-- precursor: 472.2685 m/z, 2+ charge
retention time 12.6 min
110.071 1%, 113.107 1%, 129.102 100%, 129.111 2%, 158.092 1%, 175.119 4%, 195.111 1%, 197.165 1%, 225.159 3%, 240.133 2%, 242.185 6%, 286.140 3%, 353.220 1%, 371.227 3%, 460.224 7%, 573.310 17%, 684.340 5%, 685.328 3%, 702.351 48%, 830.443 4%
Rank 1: LKELNNGR, probability 0.98
Mods: none
Calculated monoisotopic mass: 942.5247 Da
Precursor mass error: -2.4 ppm
Bond coverage: 5 of 7
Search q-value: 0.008
Precursor neutral mass: 942.522 Da
Stretches of unproven order: N5-G7
Annotated peaks:
110.071 1% "?", 113.107 1% "?", 129.102 100% "?", 129.111 2% "?", 158.092 1% "y1-NH3+", 175.119 4% "y1+", 195.111 1% "?", 197.165 1% "?", 225.159 3% "b2-NH3+", 240.133 2% "?", 242.185 6% "b2+", 286.140 3% "?", 353.220 1% "b3-H2O+", 371.227 3% "b3+", 460.224 7% "y4+", 573.310 17% "y5+", 684.340 5% "y6-H2O+", 685.328 3% "y6-NH3+", 702.351 48% "y6+", 830.443 4% "y7+"

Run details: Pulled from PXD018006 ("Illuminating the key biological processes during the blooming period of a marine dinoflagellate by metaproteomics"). The analysed material came from Prorocentrum donghaiense. Protein cleavage by trypsin. Spectra were acquired by HCD fragmentation; the instrument was Q Exactive HF.